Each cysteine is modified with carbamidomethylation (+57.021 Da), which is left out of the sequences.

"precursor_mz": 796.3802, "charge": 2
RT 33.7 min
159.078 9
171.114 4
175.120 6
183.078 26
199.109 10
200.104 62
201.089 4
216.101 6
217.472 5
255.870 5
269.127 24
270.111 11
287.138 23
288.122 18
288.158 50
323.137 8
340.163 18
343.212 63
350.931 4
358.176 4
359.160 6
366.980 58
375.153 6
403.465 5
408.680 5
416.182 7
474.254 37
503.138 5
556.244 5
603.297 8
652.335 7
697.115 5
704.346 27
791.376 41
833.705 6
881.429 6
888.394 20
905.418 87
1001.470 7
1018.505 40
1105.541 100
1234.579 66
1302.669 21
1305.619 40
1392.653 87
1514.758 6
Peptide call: AQSAQ(+0.98)SINSTEMPAR - 0.99
Theoretical neutral mass: 1590.7308 Da; Precursor error: +9.5 ppm; Bond coverage: 12 of 14; Protein match: LON peptidase N-terminal domain and RING finger protein 1 (LONRF1, Q17RB8); Residues: 390-404; Precursor neutral mass: 1590.746 Da; Residues whose order the peaks leave open: A1-Q2, P13-A14
Explained peaks: y1 +R at 175.120, y3 +PA at 343.212, y4 +M at 474.254, y5 +E at 603.297, y6 +T at 704.346, y7 +S at 791.376, y8 +N at 905.418, y9 +I at 1018.505, y10 +S at 1105.541, y11 +Q(+0.98) at 1234.579, y12 +A at 1305.619, y13 +S at 1392.653, b2 +AQ at 200.104, b3 +S at 287.138, b4 +A at 358.176, y8-NH3 at 888.394, y9-NH3 at 1001.470, b2-NH3 at 183.078, b3-H2O at 269.127, b3-NH3 at 270.111, b4-H2O at 340.163, b6-H2O at 556.244, int SA at 159.078, int AQ(+0.98) at 201.089, int QS at 216.101, int SAQ(+0.98) at 288.122, int SAQ(+0.98)S at 375.153, int QSAQ(+0.98) at 416.182

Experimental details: The biological material was derived from Homo sapiens. The digesting enzyme was trypsin. Which fragmentation method? HCD.